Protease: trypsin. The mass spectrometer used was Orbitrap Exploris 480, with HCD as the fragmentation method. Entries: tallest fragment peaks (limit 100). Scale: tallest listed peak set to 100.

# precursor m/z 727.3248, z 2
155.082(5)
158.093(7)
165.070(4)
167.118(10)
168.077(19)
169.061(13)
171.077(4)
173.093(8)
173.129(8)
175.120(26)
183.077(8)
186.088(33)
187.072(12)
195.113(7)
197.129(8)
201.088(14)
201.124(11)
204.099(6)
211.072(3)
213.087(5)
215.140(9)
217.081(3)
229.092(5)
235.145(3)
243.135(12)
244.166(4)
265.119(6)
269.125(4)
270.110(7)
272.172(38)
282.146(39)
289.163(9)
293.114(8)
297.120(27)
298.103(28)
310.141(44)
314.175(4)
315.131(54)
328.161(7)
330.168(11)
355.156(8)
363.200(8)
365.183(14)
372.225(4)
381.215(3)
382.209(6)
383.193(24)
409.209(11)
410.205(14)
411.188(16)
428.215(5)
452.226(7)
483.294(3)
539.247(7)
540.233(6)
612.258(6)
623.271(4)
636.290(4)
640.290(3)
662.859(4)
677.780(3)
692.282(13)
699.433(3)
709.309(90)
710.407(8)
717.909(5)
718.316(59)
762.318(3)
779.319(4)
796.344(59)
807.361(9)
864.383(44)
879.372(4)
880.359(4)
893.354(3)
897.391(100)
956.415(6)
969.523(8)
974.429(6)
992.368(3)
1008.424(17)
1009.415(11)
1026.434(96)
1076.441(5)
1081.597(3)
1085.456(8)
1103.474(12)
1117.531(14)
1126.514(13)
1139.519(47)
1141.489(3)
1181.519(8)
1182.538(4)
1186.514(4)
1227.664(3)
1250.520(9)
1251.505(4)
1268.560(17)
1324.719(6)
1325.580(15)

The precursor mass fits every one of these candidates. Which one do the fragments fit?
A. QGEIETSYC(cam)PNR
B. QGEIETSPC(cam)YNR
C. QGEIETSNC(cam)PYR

Answer: B
Matched b and y ions per candidate: 12 for A, 14 for B and 11 for C.

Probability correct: 99%
Peak annotations:
- 158.09: a2+
- 168.08: b2-H2O+
- 169.06: b2-NH3+
- 175.12: y1+
- 186.09: b2+
- 187.07: int GE
- 215.14: int EI-CO
- 243.14: int EI
- 289.16: y2+
- 297.12: b3-H2O+
- 298.10: b3-NH3+
- 315.13: b3+
- 410.21: b4-H2O+
- 411.19: b4-NH3+
- 428.22: b4+
- 452.23: y3+
- 539.25: b5-H2O+
- 540.23: b5-NH3+
- 612.26: y4+
- 640.29: b6-H2O+
- 692.28: y5-NH3+
- 709.31: y5+
- 718.32: precursor-H2O++
- 779.32: y6-NH3+
- 796.34: y6+
- 879.37: y7-H2O+
- 880.36: y7-NH3+
- 897.39: y7+
- 1008.42: y8-H2O+
- 1009.42: y8-NH3+
- 1026.43: y8+
- 1139.52: y9+
- 1268.56: y10+
- 1325.58: y11+